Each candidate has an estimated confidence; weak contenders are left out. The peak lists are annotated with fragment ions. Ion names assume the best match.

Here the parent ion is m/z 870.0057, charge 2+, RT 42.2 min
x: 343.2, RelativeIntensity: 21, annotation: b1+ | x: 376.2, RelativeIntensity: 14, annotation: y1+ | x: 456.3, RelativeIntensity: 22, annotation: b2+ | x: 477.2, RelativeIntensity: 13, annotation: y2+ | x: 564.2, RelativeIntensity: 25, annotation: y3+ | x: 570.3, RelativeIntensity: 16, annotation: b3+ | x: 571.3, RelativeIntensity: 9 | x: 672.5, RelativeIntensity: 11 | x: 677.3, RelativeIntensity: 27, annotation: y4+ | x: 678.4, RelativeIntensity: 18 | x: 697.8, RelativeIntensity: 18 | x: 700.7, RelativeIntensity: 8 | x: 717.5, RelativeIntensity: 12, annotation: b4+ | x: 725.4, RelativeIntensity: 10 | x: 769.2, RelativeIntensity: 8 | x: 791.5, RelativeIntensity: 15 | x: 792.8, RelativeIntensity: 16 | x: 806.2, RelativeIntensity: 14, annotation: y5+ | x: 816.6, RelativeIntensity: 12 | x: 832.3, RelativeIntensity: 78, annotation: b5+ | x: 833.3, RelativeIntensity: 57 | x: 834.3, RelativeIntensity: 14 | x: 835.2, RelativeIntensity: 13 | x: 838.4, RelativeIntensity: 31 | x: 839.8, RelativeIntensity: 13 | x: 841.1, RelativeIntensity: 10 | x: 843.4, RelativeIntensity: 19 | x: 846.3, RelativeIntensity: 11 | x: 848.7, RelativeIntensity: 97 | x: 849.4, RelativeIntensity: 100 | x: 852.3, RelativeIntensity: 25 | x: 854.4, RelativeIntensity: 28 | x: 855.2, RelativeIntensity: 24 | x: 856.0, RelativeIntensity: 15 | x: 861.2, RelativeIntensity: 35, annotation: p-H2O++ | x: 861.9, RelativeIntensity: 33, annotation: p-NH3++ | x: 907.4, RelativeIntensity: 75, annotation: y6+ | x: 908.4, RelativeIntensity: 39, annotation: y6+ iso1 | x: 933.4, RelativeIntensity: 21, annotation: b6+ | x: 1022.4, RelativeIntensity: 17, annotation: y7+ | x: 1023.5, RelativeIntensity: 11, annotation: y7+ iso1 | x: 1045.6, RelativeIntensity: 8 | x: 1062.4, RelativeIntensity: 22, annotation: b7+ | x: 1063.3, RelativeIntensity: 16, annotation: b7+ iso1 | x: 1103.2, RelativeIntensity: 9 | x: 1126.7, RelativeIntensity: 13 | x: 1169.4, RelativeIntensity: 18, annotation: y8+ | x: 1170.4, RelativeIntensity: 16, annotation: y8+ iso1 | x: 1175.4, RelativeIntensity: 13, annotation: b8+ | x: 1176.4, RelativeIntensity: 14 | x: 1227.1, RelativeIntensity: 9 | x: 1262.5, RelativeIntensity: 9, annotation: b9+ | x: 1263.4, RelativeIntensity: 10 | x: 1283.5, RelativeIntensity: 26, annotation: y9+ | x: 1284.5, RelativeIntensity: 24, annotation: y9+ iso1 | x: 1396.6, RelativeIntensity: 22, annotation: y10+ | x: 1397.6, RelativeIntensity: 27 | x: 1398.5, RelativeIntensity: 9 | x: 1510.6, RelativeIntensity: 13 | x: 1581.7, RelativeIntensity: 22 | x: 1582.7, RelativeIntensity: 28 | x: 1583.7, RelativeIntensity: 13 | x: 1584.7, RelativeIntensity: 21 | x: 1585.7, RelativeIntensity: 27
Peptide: (tmt)-LLNFDTELSTK(tmt)
Confidence: 99%
Modified residues: a TMT 6/10/11-plex tag on the N-terminus and a TMT 6/10/11-plex tag on K11; Monoisotopic mass: 1737.9918 Da; Bond coverage: 10 of 10; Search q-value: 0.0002; Neutral mass: 1737.997 Da

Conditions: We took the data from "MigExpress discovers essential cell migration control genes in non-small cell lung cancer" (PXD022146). This sample is of Homo sapiens origin. Digestion: trypsin. Fragment spectra were generated by CID and measured on Orbitrap Fusion Lumos. The fragment scans are low resolution (about ±0.5 m/z).